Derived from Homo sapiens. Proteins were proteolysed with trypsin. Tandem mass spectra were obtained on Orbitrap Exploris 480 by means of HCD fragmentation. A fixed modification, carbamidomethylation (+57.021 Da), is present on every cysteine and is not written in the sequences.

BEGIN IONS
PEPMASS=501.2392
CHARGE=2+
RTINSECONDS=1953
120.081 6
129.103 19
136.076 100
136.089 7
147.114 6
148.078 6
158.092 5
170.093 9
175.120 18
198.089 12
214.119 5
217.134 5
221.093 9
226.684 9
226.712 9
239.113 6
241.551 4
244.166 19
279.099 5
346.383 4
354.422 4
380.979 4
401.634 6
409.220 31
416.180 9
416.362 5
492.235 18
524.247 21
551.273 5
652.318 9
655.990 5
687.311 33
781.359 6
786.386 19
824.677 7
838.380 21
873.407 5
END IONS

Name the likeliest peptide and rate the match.
QSVYDAYR
P(correct): 99%

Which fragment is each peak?
136.076 [Imm-Y], 687.311 [y5+], 409.220 [y3+], 524.247 [y4+], 786.386 [y6+], 492.235 [precursor-H2O++], 175.120 [y1+], 198.089 [b2-H2O+], 158.092 [y1-NH3+], 873.407 [y7+], 279.099 [internal YD]

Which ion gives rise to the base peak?
Ion: Imm-Y. m/z: 136.076. Corresponds to the immonium ion of tyrosine.

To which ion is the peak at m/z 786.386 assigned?
The peak at m/z 786.386 belongs to y6+, i.e. the last 6 residues (VYDAYR), charge 1+.